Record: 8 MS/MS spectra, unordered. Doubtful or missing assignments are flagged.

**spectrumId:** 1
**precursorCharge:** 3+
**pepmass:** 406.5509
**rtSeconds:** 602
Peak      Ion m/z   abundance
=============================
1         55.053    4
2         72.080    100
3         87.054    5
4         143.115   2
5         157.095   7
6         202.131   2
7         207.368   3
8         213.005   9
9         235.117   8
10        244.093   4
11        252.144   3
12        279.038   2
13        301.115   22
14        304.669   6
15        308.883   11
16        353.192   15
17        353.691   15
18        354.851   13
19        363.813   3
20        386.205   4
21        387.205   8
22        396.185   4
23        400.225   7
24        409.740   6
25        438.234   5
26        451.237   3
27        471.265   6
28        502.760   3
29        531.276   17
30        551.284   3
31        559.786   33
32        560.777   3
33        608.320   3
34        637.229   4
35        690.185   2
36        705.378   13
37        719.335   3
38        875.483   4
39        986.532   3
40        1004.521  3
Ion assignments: [(400.225, "y3"), (471.265, "y4"), (608.320, "y5"), (304.669, "y5^2+"), (705.378, "y6"), (353.192, "y6^2+"), (409.740, "y7^2+"), (875.483, "y8"), (1004.521, "y9"), (502.760, "y9^2+"), (531.276, "y10^2+"), (559.786, "y11^2+"), (157.095, "b2"), (551.284, "y11-NH3^2+"), (235.117, "int PH"), (244.093, "int GGE"), (301.115, "int GGEG"), (72.080, "imm V")]
Candidate peptides:
- VGGEGIPHAPQR (almost certain)
PTMs: none; Cleavages seen: 9 of 11; Organism: Equus caballus; Measured neutral mass: 1216.631 Da

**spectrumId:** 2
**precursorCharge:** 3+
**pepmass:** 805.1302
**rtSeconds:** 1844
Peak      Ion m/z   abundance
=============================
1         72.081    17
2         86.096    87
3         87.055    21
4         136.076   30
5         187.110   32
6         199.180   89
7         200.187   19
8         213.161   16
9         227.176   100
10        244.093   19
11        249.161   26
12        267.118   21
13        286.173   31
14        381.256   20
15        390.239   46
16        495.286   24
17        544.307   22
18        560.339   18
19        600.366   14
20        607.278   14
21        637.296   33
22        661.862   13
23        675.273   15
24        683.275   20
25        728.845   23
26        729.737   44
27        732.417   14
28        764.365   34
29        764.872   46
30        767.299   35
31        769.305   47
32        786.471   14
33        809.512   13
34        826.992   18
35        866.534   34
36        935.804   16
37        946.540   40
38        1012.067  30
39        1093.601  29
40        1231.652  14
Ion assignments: [(809.512, "y14^2+"), (866.534, "y16^2+"), (946.540, "y17^2+"), (1012.067, "y18^2+"), (1093.601, "y19^2+"), (227.176, "b2"), (390.239, "b3"), (199.180, "a2"), (72.081, "imm V"), (86.096, "imm L/I"), (136.076, "imm Y")]
Candidate peptides:
- LLYMC[Carbamidomethyl]GGLLERPLILAEVVPR picked at isotope +1 (more likely than not)
Measured neutral mass: 2412.369 Da (M+1 peak)

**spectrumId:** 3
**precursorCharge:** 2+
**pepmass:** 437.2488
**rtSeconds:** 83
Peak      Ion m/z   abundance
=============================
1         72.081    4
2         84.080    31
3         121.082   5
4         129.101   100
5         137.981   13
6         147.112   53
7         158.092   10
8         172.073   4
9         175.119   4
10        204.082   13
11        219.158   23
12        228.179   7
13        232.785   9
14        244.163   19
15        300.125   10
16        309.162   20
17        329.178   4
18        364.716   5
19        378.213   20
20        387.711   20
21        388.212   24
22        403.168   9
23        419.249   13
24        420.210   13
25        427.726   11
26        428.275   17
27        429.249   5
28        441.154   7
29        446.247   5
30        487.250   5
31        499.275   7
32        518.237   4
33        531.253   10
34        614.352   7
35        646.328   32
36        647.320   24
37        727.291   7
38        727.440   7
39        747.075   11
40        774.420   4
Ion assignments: [(147.112, "y1"), (244.163, "y2"), (446.247, "y4"), (646.328, "y6"), (774.420, "y7"), (387.711, "y7^2+"), (129.101, "y1-H2O"), (72.081, "imm V"), (84.080, "imm K-NH3")]
Candidate peptides:
- VKEAMAPK (more likely than not)
Measured neutral mass: 872.483 Da

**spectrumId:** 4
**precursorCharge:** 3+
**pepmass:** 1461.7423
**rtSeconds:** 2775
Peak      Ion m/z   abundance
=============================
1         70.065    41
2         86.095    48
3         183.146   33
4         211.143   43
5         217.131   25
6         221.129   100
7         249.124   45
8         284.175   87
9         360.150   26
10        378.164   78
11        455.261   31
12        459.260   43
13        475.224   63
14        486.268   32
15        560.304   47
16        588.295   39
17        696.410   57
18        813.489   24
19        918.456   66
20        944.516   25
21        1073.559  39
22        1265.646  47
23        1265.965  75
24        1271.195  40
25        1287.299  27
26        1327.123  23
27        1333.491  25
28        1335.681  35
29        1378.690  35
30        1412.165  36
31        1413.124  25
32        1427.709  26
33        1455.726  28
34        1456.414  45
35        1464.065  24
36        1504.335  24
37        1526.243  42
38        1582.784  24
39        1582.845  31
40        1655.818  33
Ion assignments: [(284.175, "y2"), (1412.165, "y24^2+"), (1655.818, "y28^2+"), (249.124, "b2"), (378.164, "b3"), (475.224, "b4"), (588.295, "b5"), (1073.559, "b9"), (360.150, "b3-H2O"), (221.129, "a2"), (560.304, "a5"), (1455.726, "precursor-H2O^3+"), (211.143, "int PL"), (455.261, "int PLPF"), (486.268, "int PFLQ"), (696.410, "int PLPFLQ"), (70.065, "imm P"), (86.095, "imm L/I")]
Candidate peptides:
- TFEPLPFLQFINLGC[Carbamidomethyl]N[Deamidated]LLTELSFGTFQAWHGMQFLHK (less likely)
- TFEPLPFLQFINLGC[Carbamidomethyl]NLLTELSFGTFQ[Deamidated]AWHGMQFLHK (less likely)
- TFEPLPFLQFINLGC[Carbamidomethyl]NLLTELSFGTFQAWHGMQ[Deamidated]FLHK (less likely)
Measured neutral mass: 4382.205 Da

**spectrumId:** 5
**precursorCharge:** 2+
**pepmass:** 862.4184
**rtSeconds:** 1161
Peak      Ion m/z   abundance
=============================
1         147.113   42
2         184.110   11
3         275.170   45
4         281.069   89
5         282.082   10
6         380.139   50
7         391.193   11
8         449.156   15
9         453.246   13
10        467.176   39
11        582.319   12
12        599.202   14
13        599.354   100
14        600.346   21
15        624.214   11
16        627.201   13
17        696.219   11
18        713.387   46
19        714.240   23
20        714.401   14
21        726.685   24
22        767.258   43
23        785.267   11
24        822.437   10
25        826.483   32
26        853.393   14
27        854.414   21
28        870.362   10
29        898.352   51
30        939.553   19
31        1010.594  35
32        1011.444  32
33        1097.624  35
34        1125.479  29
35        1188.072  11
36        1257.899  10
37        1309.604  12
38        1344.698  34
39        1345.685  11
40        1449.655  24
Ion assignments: [(147.113, "y1"), (275.170, "y2"), (599.354, "y5"), (713.387, "y6"), (826.483, "y7"), (939.553, "y8"), (1010.594, "y9"), (1097.624, "y10"), (1344.698, "y12"), (281.069, "b2"), (380.139, "b3"), (467.176, "b4"), (627.201, "b5"), (714.240, "b6"), (785.267, "b7"), (898.352, "b8"), (1011.444, "b9"), (1125.479, "b10"), (1449.655, "b13"), (582.319, "y5-NH3"), (449.156, "b4-H2O"), (696.219, "b6-H2O"), (767.258, "b7-H2O"), (599.202, "a5"), (870.362, "a8"), (453.246, "int PNLQ")]
Candidate peptides:
- C[Pyro-carbamidomethyl]HVSC[Carbamidomethyl]SALLNPNLQK (more likely than not)
Measured neutral mass: 1722.822 Da

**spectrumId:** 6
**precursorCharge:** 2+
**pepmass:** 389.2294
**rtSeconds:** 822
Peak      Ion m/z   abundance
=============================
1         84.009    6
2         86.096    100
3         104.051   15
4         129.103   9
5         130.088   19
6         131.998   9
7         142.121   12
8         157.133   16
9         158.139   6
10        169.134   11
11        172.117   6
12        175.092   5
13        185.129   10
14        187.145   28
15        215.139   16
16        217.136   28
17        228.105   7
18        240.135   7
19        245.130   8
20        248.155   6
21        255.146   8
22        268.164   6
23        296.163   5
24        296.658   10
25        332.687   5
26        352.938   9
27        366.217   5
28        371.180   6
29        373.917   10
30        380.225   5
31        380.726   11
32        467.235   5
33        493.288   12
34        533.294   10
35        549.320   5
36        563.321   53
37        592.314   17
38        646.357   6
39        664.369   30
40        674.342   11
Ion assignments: nothing assigned
Candidate peptides: no peptide assigned
Measured neutral mass: 776.444 Da

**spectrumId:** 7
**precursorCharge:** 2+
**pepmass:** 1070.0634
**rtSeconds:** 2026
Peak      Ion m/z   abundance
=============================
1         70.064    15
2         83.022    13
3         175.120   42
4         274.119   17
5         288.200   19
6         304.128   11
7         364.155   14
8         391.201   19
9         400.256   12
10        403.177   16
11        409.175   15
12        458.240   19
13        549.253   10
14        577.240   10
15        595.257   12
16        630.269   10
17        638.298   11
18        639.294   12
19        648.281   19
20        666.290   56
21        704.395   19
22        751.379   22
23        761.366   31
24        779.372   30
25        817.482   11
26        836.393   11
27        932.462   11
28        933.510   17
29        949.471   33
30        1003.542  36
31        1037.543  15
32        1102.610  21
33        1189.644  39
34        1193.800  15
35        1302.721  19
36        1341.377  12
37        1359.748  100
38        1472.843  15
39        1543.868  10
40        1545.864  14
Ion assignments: [(175.120, "y1"), (704.395, "y6"), (817.482, "y7"), (1189.644, "y10"), (949.471, "b7"), (761.366, "b12^2+")]
Candidate peptides:
- YHVYLIC[Carbamidomethyl]KDEISSVQKR picked at isotope +1 (about even)
- NMLSQVNYRVPNMRFLR picked at isotope +1 (less likely)
Measured neutral mass: 2138.112 Da (M+1 peak)

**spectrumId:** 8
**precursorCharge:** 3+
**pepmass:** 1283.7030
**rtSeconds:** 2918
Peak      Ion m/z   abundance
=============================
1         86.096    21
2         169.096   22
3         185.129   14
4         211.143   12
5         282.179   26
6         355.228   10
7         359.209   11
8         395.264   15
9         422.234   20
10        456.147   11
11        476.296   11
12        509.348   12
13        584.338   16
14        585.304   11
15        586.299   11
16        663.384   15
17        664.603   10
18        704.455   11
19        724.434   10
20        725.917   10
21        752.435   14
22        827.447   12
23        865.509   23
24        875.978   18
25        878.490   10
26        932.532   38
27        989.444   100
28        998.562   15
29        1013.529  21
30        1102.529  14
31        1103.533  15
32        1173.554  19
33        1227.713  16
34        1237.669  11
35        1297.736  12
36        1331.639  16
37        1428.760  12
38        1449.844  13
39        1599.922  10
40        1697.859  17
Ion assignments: [(359.209, "y3"), (585.304, "y5"), (989.444, "y8"), (1102.529, "y9"), (1173.554, "y10"), (1331.639, "y12"), (827.447, "b8"), (1013.529, "b9"), (1449.844, "b13"), (282.179, "int IPA"), (395.264, "int IIPA"), (86.096, "imm L/I"), (1103.533, "y9 M+1")]
Candidate peptides:
- VILGTDDLWPLLLAFTIIPAILQSAALPFC[Carbamidomethyl]PESPR picked at isotope +1 (about even)
- VILGTDDLWPLLLAFTIIPAILQ[Deamidated]SAALPFC[Carbamidomethyl]PESPR (less likely)
Measured neutral mass: 3848.087 Da (M+1 peak)

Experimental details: Taxon: Equus caballus. Proteins were subjected to digestion with trypsin. Fragmentation mode: CID.